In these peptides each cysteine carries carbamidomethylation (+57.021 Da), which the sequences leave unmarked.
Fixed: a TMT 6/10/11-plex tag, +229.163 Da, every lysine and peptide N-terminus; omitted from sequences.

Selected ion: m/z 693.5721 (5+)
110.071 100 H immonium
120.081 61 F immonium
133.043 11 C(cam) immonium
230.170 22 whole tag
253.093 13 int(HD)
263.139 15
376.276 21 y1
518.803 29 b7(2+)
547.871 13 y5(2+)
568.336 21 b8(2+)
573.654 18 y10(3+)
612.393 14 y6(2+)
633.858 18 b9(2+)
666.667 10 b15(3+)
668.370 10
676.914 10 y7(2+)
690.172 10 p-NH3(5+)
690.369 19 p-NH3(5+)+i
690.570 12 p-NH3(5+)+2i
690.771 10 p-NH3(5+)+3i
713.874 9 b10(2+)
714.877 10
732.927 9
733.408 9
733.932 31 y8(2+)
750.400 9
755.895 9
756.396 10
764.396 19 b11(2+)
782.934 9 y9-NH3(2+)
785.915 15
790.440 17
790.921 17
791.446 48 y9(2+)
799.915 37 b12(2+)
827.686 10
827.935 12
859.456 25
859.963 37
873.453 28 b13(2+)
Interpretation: LVRP[+15.9949]E[-18.0106]VDVMCTAFHDNEETFLKK 90%
PTMs: oxidation on P4 and dehydration on E5 | Share of listed intensity explained: 74% | Bonds covered: 13 of 22 | Organism: Homo sapiens | Residues the ladder does not order: L1-D7, T19-K22

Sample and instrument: The sample derives from Homo sapiens. Experimental condition: material: vitreous humor. The proteins were cleaved with trypsin. Acquisition details: instrument Orbitrap Exploris 480, fragmentation HCD.